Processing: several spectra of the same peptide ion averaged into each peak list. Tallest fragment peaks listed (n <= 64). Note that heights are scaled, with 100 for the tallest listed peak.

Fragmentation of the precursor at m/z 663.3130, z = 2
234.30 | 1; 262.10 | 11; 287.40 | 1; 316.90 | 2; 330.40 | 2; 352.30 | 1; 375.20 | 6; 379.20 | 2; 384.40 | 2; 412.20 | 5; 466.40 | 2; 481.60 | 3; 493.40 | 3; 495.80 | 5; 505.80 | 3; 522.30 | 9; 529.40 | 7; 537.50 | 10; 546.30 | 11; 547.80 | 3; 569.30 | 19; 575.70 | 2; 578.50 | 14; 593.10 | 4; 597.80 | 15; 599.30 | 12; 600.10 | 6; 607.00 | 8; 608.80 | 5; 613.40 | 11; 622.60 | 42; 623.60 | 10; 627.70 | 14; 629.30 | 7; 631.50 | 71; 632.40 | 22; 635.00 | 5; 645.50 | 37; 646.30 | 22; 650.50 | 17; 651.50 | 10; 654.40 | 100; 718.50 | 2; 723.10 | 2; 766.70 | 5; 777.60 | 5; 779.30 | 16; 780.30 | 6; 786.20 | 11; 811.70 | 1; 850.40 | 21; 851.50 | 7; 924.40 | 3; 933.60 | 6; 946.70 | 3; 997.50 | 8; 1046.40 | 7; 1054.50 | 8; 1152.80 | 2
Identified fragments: 262.10 = y2, 375.20 = y3, 522.30 = y4, 529.40 = b6-H2O, 569.30 = y10-H2O^2, 578.50 = y10^2, 597.80 = y11-H2O^2, 607.00 = y11^2, 650.50 = y5, 654.40 = precursor-H2O^2, 779.30 = y6, 780.30 = y6 iso1, 850.40 = y7, 851.50 = y7 iso1, 997.50 = y8, 1046.40 = b10-H2O, 1054.50 = y9
Call: IGTGM(ox)AEQM(ox)LSR - confident
Modified residues: oxidation on M5 and oxidation on M9; Intensity explained: 43%; Cleavages seen: 10 of 11; Protein: 1,3-beta-glucan synthase component bgs1 (bgs1, Q10287); Protein's organism: Schizosaccharomyces pombe; Order taken from the database: S11-R12

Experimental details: The sample comes from Schizosaccharomyces pombe. The data were collected using CID fragmentation. Fragments were measured at unit resolution, so match them within 0.5 m/z.